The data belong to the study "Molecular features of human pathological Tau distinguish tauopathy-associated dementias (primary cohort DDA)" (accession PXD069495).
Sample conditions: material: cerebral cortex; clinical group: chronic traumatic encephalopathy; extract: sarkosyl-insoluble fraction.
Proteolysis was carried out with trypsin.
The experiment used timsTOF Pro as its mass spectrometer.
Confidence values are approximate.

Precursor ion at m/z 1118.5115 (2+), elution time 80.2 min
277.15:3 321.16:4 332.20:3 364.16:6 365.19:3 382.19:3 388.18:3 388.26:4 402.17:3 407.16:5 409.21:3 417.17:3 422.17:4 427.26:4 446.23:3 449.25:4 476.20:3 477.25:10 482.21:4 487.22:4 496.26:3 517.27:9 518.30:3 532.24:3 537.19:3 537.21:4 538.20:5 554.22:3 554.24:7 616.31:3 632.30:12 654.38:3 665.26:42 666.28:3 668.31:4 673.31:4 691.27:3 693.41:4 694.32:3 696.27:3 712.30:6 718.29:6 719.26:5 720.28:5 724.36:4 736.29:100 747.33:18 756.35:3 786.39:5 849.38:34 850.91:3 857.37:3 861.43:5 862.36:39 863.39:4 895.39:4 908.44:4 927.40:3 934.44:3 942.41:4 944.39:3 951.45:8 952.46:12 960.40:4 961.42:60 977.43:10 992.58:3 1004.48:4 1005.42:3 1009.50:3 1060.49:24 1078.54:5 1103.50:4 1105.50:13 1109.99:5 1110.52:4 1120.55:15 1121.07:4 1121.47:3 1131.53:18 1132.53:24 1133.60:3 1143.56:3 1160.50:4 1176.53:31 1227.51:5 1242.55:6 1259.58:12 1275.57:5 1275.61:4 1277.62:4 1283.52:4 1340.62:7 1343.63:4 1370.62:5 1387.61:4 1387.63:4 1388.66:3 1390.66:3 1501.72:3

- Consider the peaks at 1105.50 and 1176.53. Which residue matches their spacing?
  The spacing comes out at 71.03. That corresponds to alanine (A), residue mass 71.04.

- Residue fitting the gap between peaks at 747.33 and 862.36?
  Here the gap is 115.03, a match for aspartate (D) with its residue mass of 115.03.

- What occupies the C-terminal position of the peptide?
  K = lysine.

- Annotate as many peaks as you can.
  332.20 -> y3 | 517.27 -> y5 | 632.30 -> y6 | 747.33 -> y7 | 862.36 -> y8 | 961.42 -> y9 | 1060.49 -> y10 | 1131.53 -> y11 | 1259.58 -> y12 | 1387.63 -> y13 | 694.32 -> y13++ | 786.39 -> y15++ | 422.17 -> b3 | 537.19 -> b4 | 665.26 -> b5 | 736.29 -> b6 | 849.38 -> b7 | 977.43 -> b8 | 1105.50 -> b9 | 1176.53 -> b10 | 1275.61 -> b11 | 944.39 -> y9-NH3 | 1242.55 -> y12-NH3 | 1370.62 -> y13-NH3 | 718.29 -> b6-H2O | 719.26 -> b6-NH3 | 960.40 -> b8-NH3 | 1109.99 -> precursor-NH3++ | 407.16 -> internal YDQ | 1132.53 -> y11 isotope

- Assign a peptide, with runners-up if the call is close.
  (-17.03)-QFYDQALQQAVVDDDANNAK
Chance of being right: 99%
Next best: n/a

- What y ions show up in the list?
  y3, y5, y6, y7, y8, y9, y10, y11, y12, y13 and y15.

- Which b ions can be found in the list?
  b3, b4, b5, b6, b7, b8, b9, b10 and b11.